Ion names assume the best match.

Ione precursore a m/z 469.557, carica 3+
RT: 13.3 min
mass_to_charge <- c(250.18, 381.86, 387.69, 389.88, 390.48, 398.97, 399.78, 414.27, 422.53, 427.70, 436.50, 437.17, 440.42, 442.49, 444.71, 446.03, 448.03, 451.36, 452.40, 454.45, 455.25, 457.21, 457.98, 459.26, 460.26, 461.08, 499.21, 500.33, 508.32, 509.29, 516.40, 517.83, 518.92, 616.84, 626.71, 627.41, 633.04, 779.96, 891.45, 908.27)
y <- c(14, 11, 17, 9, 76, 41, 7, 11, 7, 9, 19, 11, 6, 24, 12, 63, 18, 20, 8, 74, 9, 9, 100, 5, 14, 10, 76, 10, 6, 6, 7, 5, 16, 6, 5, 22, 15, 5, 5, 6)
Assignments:
* 499.21 = y4
* 250.18 = y4²⁺
* 627.41 = y5 +Q
* 387.69 = y6²⁺ +M[Oxidation]
* 444.71 = y7²⁺ +N
* 518.92 = b5
* 633.04 = b6 +N
* 390.48 = b7²⁺ +M[Oxidation]
* 908.27 = b8 +Q
* 454.45 = b8²⁺
* 616.84 = b11²⁺ +PNL
* 500.33 = y4 M+1
Proposed sequence: M[Oxidation]SGVQNM[Oxidation]QPNLR
Chance of being right: 90%
Calculated monoisotopic mass: 1405.6442 Da
From protein: L-ascorbate 6-phosphate lactonase (C8U37_11529, A0A2T5IGN2)
Position in protein: 85-96
Organism: Trichococcus patagoniensis
Precursor neutral mass: 1405.649 Da

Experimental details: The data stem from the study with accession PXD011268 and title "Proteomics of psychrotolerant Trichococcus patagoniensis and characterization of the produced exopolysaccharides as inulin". The biological source of the sample is Trichococcus patagoniensis. Conditions of this sample: strain: DSM 18806T; material: cells; treatment: growth at 0 °C; extract: French press lysate, in-gel tryptic digest; fraction: gel slice c. The proteins underwent trypsin digestion. The peptide ions were fragmented by CID; the mass spectrometer was LTQ Orbitrap. Fragment m/z values are accurate only to about 0.5.